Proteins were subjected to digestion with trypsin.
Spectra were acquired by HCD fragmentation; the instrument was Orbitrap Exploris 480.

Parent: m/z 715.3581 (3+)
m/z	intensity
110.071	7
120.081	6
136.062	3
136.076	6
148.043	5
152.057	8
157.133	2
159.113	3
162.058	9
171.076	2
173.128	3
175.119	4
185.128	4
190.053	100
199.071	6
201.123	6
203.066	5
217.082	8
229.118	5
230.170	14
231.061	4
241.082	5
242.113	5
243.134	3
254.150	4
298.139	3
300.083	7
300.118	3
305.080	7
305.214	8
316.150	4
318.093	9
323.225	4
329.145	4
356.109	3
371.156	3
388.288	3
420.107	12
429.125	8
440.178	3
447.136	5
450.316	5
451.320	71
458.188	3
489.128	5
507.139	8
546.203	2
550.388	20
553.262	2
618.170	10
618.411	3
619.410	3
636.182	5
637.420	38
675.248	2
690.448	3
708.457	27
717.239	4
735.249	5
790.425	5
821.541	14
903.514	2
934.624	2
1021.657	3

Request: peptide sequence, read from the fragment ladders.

The precursor appears at m/z 715.3581 with charge 3+; its neutral mass is 2143.052 Da.

y series, read from the C-terminus, beginning at water plus a proton (19.018):
y1 451.320: +432.302 = K(+304.21)
y2 550.388: +99.068 = V
y3 637.420: +87.032 = S
y4 708.457: +71.037 = A
y5 821.541: +113.084 = L/I
y6 934.624: +113.083 = L/I
y7 1021.657: +87.033 = S
Gap from the last y ion to MH+: 1122.40 = a gap (residues unknown)

From the N-terminus, the b series, with one proton (1.007) as its origin:
b1 190.053: +189.046 = M(+15.99) with the terminal +42.01
b2 305.080: +115.027 = D
b3 420.107: +115.027 = D
b4 507.139: +87.032 = S
b5 636.182: +129.043 = E
b6 735.249: +99.067 = V

Between the cleavages of b 735.249 and y 1021.657, by the precursor mass: 388.16 = a gap (residues unknown)

Reading, N- to C-terminus: (+42.01)-M(+15.99)DDSEV[388.16 Da]SLLASVK(+304.21) (unresolved stretches are given as masses). L = Leu or Ile.

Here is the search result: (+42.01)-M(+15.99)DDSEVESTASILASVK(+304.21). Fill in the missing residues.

Gap 388.16 -> ESTA (388.159)
Total: 2143.053 Da calculated, 2143.052 Da from the precursor.

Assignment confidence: 99%
Assigned peaks: 451.32 [y1] | 550.39 [y2] | 637.42 [y3] | 708.46 [y4] | 821.54 [y5] | 934.62 [y6] | 1021.66 [y7] | 190.05 [b1] | 305.08 [b2] | 420.11 [b3] | 507.14 [b4] | 636.18 [b5] | 735.25 [b6] | 619.41 [y3-H2O] | 690.45 [y4-H2O] | 241.08 [b2-CH4SO] | 356.11 [b3-CH4SO] | 489.13 [b4-H2O] | 618.17 [b5-H2O] | 717.24 [b6-H2O] | 162.06 [a1] | 157.13 [internal LA-CO] | 173.13 [internal SI-CO] | 185.13 [internal LA] | 199.07 [internal SE-H2O] | 201.12 [internal SI] | 203.07 [internal DS] | 217.08 [internal SE] | 229.12 [internal EV] | 231.06 [internal DD] | 298.14 [internal SEV-H2O] | 300.08 [internal DDS-H2O] | 316.15 [internal SEV] | 318.09 [internal DDS] | 447.14 [internal DDSE] | 305.21 [whole tag]